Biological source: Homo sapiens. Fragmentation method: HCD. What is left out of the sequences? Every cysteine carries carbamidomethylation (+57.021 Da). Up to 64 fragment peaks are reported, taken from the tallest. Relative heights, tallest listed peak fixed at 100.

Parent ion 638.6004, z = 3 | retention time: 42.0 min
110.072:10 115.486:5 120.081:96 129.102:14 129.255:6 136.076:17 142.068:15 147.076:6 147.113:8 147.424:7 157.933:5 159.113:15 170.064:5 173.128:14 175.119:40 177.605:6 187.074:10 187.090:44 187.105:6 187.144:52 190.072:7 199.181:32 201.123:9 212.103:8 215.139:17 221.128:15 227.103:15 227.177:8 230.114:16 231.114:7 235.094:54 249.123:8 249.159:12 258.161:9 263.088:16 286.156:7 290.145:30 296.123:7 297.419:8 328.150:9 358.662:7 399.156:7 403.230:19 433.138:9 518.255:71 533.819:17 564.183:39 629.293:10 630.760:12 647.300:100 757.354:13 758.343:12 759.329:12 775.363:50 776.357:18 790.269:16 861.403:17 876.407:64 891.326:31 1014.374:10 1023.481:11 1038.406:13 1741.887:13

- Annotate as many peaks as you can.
  120.08 imm. F; 175.12 y1; 212.10 int(TQ-H2O); 221.13 int(TF-CO); 227.10 int(PE); 230.11 int(TQ); 231.11 int(TF-H2O); 235.09 a2; 249.12 int(TF); 263.09 b2; 290.15 y2; 328.15 int(PET); 403.23 y3; 433.14 int(MGED); 518.26 y4; 564.18 b5; 629.29 y5-H2O; 647.30 y5; 757.35 y6-H2O; 758.34 y6-NH3; 775.36 y6; 790.27 b7; 876.41 y7; 891.33 b8; 1023.48 y8; 1038.41 b9

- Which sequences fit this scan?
  MMGEDPETFTQEDIDR 0.99

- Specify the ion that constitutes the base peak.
  The ion y5 accounts for m/z 647.300: the last 5 residues (EDIDR), charge 1+.

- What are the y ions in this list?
  y1, y2, y3, y4, y5, y6, y7 and y8.